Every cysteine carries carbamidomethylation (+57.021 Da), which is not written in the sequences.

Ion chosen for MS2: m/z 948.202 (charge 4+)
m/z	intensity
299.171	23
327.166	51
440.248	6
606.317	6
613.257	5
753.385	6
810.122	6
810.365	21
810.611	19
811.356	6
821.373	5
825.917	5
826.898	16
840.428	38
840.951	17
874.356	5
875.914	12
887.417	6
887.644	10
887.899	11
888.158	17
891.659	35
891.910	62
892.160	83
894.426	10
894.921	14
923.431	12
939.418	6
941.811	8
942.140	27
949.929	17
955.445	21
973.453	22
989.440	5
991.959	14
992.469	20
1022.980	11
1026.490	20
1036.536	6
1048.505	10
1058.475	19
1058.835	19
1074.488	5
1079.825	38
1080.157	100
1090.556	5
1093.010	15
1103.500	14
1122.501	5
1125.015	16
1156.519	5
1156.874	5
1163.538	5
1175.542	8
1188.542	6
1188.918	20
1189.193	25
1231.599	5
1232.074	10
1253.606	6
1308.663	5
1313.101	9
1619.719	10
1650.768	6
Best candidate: LIPTGAPGSNEQYNVGM[Oxidation]VGTHGLETSHADSFSGSISR, probability 0.90
Formula: C160H249N47O58S; Calculated monoisotopic mass: 3788.7700 Da; Explained intensity: 57%; Taxon: Homo sapiens; Neutral mass: 3788.779 Da; Residues whose order the peaks leave open: P3-T4, P7-Q12, N14-V15, G16-M17, G19-T20, G22-S26, S32-R37
What each peak is: 327.166: internal-PTGA; 606.317: y6; 613.257: internal-PGSNEQ; 753.385: y7; 821.373: y24+++; 840.428: y8; 891.659: y35++++; 891.910: y35++++ isotope; 892.160: y35++++ 2nd isotope; 894.426: y17++; 894.921: y17++ isotope; 955.445: y9; 973.453: y19++; 1022.980: y20++; 1026.490: y10; 1079.825: y31+++; 1080.157: y31+++ isotope; 1093.010: y22-CH4SO++; 1103.500: y32+++; 1122.501: y33+++; 1125.015: y22++; 1163.538: y11; 1188.542: y35+++; 1313.101: y25++; 1650.768: y16

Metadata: Sample from Homo sapiens. Experimental condition: strain: LoVo. Cleaved with trypsin. MS2 fragmentation method: HCD.